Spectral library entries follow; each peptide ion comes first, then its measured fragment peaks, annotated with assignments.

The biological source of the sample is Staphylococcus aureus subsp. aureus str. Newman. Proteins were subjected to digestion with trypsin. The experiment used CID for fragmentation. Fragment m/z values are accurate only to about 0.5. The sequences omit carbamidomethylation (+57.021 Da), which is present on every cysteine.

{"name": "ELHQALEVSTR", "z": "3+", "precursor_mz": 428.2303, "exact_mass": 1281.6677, "x": [169.20,217.21,219.13,221.08,231.71,234.18,237.13,245.24,246.17,249.18,262.09,269.19,276.24,277.19,278.24,296.18,323.72,325.27,332.63,337.73,346.65,352.98,355.04,356.02,360.11,362.28,363.23,370.31,382.40,383.44,387.95,389.76,393.25,394.48,396.12,396.99,399.26,400.26,401.60,402.23,405.08,405.86,406.51,410.33,411.24,412.39,413.66,416.04,416.66,418.60,419.39,421.92,451.73,456.45,459.94,460.86,462.27,463.45,469.49,489.63,495.40,498.09,502.68,503.52,504.29,509.47,511.53,515.54,519.98,520.91,522.49,527.68,528.49,532.52,535.34,536.50,541.65,548.58,561.36,573.41,576.71,577.85,579.30,580.70,589.71,591.32,592.51,593.37,607.37,608.35,609.31,610.34,611.45,626.49,674.35,692.44,741.43,742.33,803.41,821.53], "h": [17.4,10.2,12.3,22.3,16.6,8.0,11.9,9.3,7.2,31.2,9.4,9.5,12.2,25.5,11.3,10.3,44.3,8.1,16.5,30.4,27.1,7.6,7.6,8.2,9.1,7.0,95.8,8.6,6.6,10.0,12.5,9.1,10.7,10.1,8.4,7.2,6.5,12.7,15.9,54.5,15.4,7.3,10.7,32.2,58.3,22.7,16.4,52.0,25.7,20.7,63.3,27.8,34.4,6.8,14.2,29.3,100.0,7.1,7.0,7.4,12.3,8.4,25.6,9.4,9.3,46.1,9.6,9.3,27.8,9.2,7.3,12.0,6.6,20.1,10.9,8.0,6.5,8.4,34.0,11.6,6.7,6.5,78.9,9.9,6.8,60.0,8.3,22.3,38.6,33.6,31.7,53.7,15.9,9.1,20.7,16.5,10.8,6.5,37.0,10.4], "assignment": ["","","","","","","","","","","","","y2+","","","y5++","","","","","b6++","y6++","","","","b3-H2O+","y3+","","","","","","","","","","","","","","","","","","b7++","","","","","","","","","","","b8++","y4+","y4+ isotope","","","","","","","","","","","","","","","","","","","","","","","","","b5+","","","y5+","y5+ isotope","","","","","","","","","b6+","","","","b7+"]}
Posterior probability: 0.99

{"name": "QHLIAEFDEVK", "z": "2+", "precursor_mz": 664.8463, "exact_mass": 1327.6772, "x": [249.13,257.12,285.29,300.26,303.20,362.24,379.25,447.39,465.63,475.30,501.29,546.38,554.15,557.09,563.09,571.90,601.02,612.53,616.49,629.02,635.87,637.39,638.47,642.60,643.52,646.77,647.42,649.47,651.14,652.61,656.07,656.84,675.45,706.26,709.51,713.56,717.57,746.73,766.45,803.43,804.15,828.61,836.25,837.48,844.97,853.88,854.64,893.09,915.54,937.59,950.56,1011.68,1012.57,1026.65,1029.67,1063.74,1065.55,1066.56,1125.81,1142.72,1165.60], "h": [2.5,4.8,1.8,1.8,2.5,3.2,1.0,2.6,1.2,5.6,1.4,3.0,1.2,1.4,9.6,11.4,1.0,4.2,1.0,1.5,2.4,3.7,1.3,2.0,4.4,4.7,4.8,4.9,1.3,2.4,100.0,2.7,2.1,1.8,1.0,3.0,1.1,2.6,3.2,3.2,1.1,4.3,1.8,14.0,1.7,46.1,22.7,1.2,5.8,1.0,7.9,1.7,1.5,1.4,7.7,6.5,1.0,2.1,3.0,2.3,1.6], "assignment": ["b2-NH3+","","","","","b3-NH3+","","","","b4-NH3+","","b5-NH3+","","","","","","","","","","y5+","y5+ isotope","","","","","","","","parent-H2O++","","b6-NH3+","","","","","","y6+","","","","","y7+","","","","","","","y8+","","","","","y9+","","b9-NH3+","","",""]}
Posterior probability: 0.99

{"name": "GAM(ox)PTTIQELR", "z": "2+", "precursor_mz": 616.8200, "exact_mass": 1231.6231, "x": [244.14,262.15,276.06,284.20,286.11,288.25,357.45,393.19,417.37,420.43,425.26,432.25,462.19,465.30,470.07,470.92,473.68,479.25,482.35,485.38,486.25,487.31,501.27,502.71,504.32,507.04,507.92,509.14,515.34,516.32,517.30,524.47,543.71,545.33,552.74,553.96,555.10,557.50,561.38,562.78,563.42,566.94,569.50,570.89,572.16,575.32,577.44,581.69,584.67,585.48,586.52,587.69,588.41,589.46,590.41,593.98,595.16,596.23,598.55,599.34,601.50,604.47,605.34,607.52,608.31,658.49,660.49,670.42,688.29,736.32,747.43,748.51,749.55,759.48,767.54,768.43,793.72,803.01,811.22,816.47,818.52,839.40,846.47,847.51,860.49,903.45,904.51,930.43,931.50,939.54,946.58,957.56,958.48,970.68,971.62,1029.57,1030.56,1031.63,1058.54,1085.69], "h": [2.3,2.8,11.0,2.9,4.1,4.8,3.4,2.4,2.5,3.0,2.4,2.5,2.1,2.2,2.9,4.3,7.1,2.3,2.1,5.5,2.8,2.6,2.8,2.9,2.3,2.6,3.1,3.1,7.5,11.0,2.1,8.2,4.9,9.3,36.5,25.8,3.0,3.2,3.7,7.6,4.0,3.7,2.1,2.6,3.4,4.6,2.1,58.7,6.4,27.3,3.5,2.2,3.5,5.8,3.1,3.8,8.1,3.1,15.8,15.5,4.1,3.5,4.5,78.2,7.0,4.8,3.5,2.5,2.6,2.8,10.5,3.3,2.7,6.7,2.5,5.4,2.9,2.0,2.1,2.6,2.7,2.4,3.1,2.5,2.3,4.7,2.5,4.7,8.9,4.4,4.8,100.0,2.6,2.0,3.1,3.3,9.4,2.1,2.4,2.2], "assignment": ["","","b3+","","","y2+","","","y3+","","","","","","","","","","","","","","","","","","","","","","","","","y4+","y9++","","","","","","","","","","","b6+","","","","","","","","","","","","","","","","","","parent-H2O++","","y5+","","b7-H2O+","b7+","","","","","y6+","","","","","","b8+","","","","","y7+","","","","","y8-H2O+","","y8+","y8+ isotope","","","","a10+","","b10+",""]}
Posterior probability: 0.99

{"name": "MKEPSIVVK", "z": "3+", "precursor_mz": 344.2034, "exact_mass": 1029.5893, "x": [104.05,120.14,129.10,130.14,147.16,157.19,171.21,173.16,174.12,199.12,201.14,202.16,204.16,213.27,215.12,219.15,220.26,227.14,228.14,229.50,230.21,231.19,243.33,245.27,246.22,247.14,256.18,258.26,260.27,264.26,269.52,272.33,273.22,276.22,278.32,279.44,287.21,298.43,301.08,305.89,307.56,308.26,311.04,312.80,315.00,316.17,317.04,319.68,320.96,322.23,323.22,326.17,327.21,328.30,329.59,330.28,332.63,335.12,335.85,336.81,338.19,373.35,379.31,383.64,384.45,386.18,389.22,392.81,396.67,402.10,409.52,415.19,421.25,428.35,430.53,431.32,432.33,434.13,440.49,441.45,442.41,443.43,450.39,451.84,453.33,458.32,459.44,465.71,466.43,470.26,486.45,527.48,541.34,555.37,558.31,573.43,574.45,583.45,671.58,686.52], "h": [1.6,4.8,4.5,2.8,5.7,1.2,1.8,2.1,1.2,1.3,1.2,2.7,1.3,1.6,1.7,23.2,1.9,1.1,3.8,7.1,1.5,1.3,1.1,1.1,6.4,14.2,2.6,1.2,1.6,1.1,1.2,1.1,1.5,1.5,5.3,1.5,5.8,2.7,2.2,3.0,2.8,2.2,1.2,1.2,3.8,3.4,2.5,1.8,5.6,14.5,15.7,5.7,6.8,31.9,14.3,1.5,2.3,37.1,24.2,1.2,15.9,3.9,1.2,7.2,1.5,2.1,1.7,100.0,5.0,1.2,1.3,1.6,1.1,3.5,3.7,3.2,1.4,1.1,1.0,10.9,16.5,1.2,41.4,1.9,2.2,9.7,1.8,1.6,1.5,1.2,5.9,1.1,1.6,2.4,1.4,5.6,1.9,2.0,1.2,1.8], "assignment": ["","","","","y1+","","","","","","","","","","","","","","","","","","","","y2+","","","","","","","","","","","","b5++","","","","","","","","","","","","","","","","","y3-NH3+","","","","b6-H2O++ or b6-NH3++","","","parent-H2O+++","","","","","","","","","","","","","","","","","","","y8-H2O++ or y4-NH3+","","","y8++","","","y4+","y4+ isotope","","","","","","","","","b5+","b5+ isotope","","",""]}
Posterior probability: 0.99

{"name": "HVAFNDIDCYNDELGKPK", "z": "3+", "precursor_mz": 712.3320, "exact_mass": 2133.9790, "x": [209.16,237.15,244.16,275.92,287.23,290.25,399.19,408.22,429.35,455.23,507.37,532.40,542.40,603.97,606.04,612.22,612.83,613.53,620.35,632.80,638.43,643.47,644.19,644.96,648.29,655.45,657.47,659.85,668.38,669.77,670.64,671.46,677.15,682.27,684.46,685.53,689.94,690.63,694.33,695.17,698.21,701.14,703.27,703.92,726.51,780.44,781.53,786.51,788.79,797.42,798.36,799.54,820.59,829.85,841.20,864.12,883.71,893.49,897.93,900.64,901.59,910.60,912.53,913.50,914.66,915.44,933.37,941.39,942.21,950.19,951.02,954.68,970.69,981.61,982.53,990.88,999.83,1000.60,1001.88,1007.56,1008.55,1015.63,1016.63,1027.61,1054.61,1055.63,1056.62,1063.68,1064.70,1072.60,1110.31,1136.66,1137.62,1223.71,1224.60,1235.54,1321.64,1338.78,1339.66,1763.91], "h": [3.0,6.4,3.7,1.6,2.0,1.7,2.1,2.1,4.2,1.9,2.1,1.7,4.7,2.4,1.6,43.6,13.5,3.5,1.8,2.2,1.7,1.7,2.0,4.9,2.1,3.4,1.8,3.1,2.7,2.6,2.0,2.6,2.8,3.3,10.6,5.4,3.8,2.5,5.6,3.8,1.9,3.2,9.3,4.1,6.6,5.2,2.6,4.9,2.1,6.9,2.9,2.2,2.1,1.7,3.2,1.9,1.8,2.9,1.7,7.2,2.4,1.9,7.6,5.4,11.8,3.3,1.7,4.7,1.7,100.0,22.6,1.9,1.8,2.1,2.4,2.4,22.0,4.9,1.8,4.0,1.6,2.1,2.0,2.4,2.3,2.5,2.4,4.6,2.8,2.8,1.8,9.6,6.7,4.4,2.2,3.1,2.5,5.7,3.0,2.1], "assignment": ["a2+","b2+","y2+","","","","","","y4+","","","","y5+","","","y10++","","","","","","","","","","","","","","","","y6+","","","b6+","b6+ isotope","","","","","","","","","y12++","b7-NH3+","b7-NH3+ isotope","y7+","","","","","","","y14++","","","","","y8+","y8+ isotope","","b8+","b8+ isotope","y15++","","","","","y16++","","","","","","","y17++","","","","","","","","","","","y9+","y9+ isotope","b9+","","","","y10+","y10+ isotope","b10+","","y11+","y11+ isotope","b15+"]}
Posterior probability: 0.99

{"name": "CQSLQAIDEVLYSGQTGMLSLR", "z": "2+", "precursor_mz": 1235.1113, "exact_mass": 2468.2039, "x": [488.38,562.40,605.49,617.43,639.36,671.35,676.52,687.53,688.48,739.47,777.61,778.43,785.82,801.50,838.59,839.45,864.49,898.58,905.63,908.42,916.39,944.71,962.57,963.54,977.21,1014.83,1015.69,1022.61,1027.63,1031.58,1032.71,1045.68,1047.45,1049.61,1050.62,1072.22,1082.68,1108.31,1109.61,1120.77,1126.48,1127.59,1144.58,1145.60,1159.52,1168.69,1180.61,1194.64,1204.72,1212.69,1213.66,1216.96,1217.67,1218.58,1239.65,1240.66,1257.80,1266.72,1274.61,1307.84,1308.87,1325.72,1326.81,1345.83,1394.77,1402.79,1403.70,1420.83,1421.71,1424.83,1425.76,1463.55,1489.79,1490.77,1507.82,1508.87,1546.71,1554.02,1554.93,1560.88,1651.72,1668.97,1669.91,1692.98,1693.96,1765.14,1782.21,1783.07,1794.21,1795.06,1835.00,1835.94,1851.93,1853.12,1854.17,1892.14,1964.02,1981.25,1982.06,1982.96], "h": [7.8,3.3,3.6,3.3,5.8,8.9,20.0,3.8,3.4,4.6,22.0,4.4,4.4,7.9,5.5,3.9,5.1,3.0,5.9,4.6,3.8,4.4,55.9,16.9,3.6,4.7,4.2,4.4,3.4,9.3,5.8,4.9,3.4,100.0,33.8,5.4,3.1,4.6,3.5,3.0,5.9,9.2,30.3,4.2,3.8,3.9,4.4,3.1,3.9,98.5,49.3,8.1,9.6,4.3,3.4,5.3,7.9,3.3,3.4,8.2,7.5,70.5,52.1,3.2,4.5,11.8,13.2,18.2,11.7,18.9,8.3,4.7,10.6,3.3,11.9,11.7,3.5,17.1,14.0,3.0,5.1,42.2,30.9,5.0,3.6,3.6,11.1,16.6,5.7,5.4,5.7,3.2,3.4,18.7,9.5,5.3,10.9,6.2,4.7,6.7], "assignment": ["y4+","","","b5+","","b6-NH3+","y6+","","","","y7+","y7+ isotope","","b7+","","","","b8-H2O+","y8+","","b8+","y9-H2O+","y9+","y9+ isotope","","","","","b9-H2O+","y10-H2O+","","b9+","","y10+","y10+ isotope","","","","","","","b10-NH3+","b10+","b10+ isotope","","","","y11-H2O+","","y11+","y11+ isotope","","","","b11-H2O+","b11-NH3+","b11+","","","y12-H2O+","","y12+","y12+ isotope","","","b12-H2O+","b12-NH3+","b12+","b12+ isotope","y13+","y13+ isotope","","b13-H2O+","","b13+","b13+ isotope","b14-H2O+","y14+","y14+ isotope","","","y15+","y15+ isotope","b15+","b15+ isotope","","y16+","","","","y17-H2O+","","","y17+","y17+ isotope","","b18-H2O+ or y18-NH3+","y18+","",""]}
Posterior probability: 0.99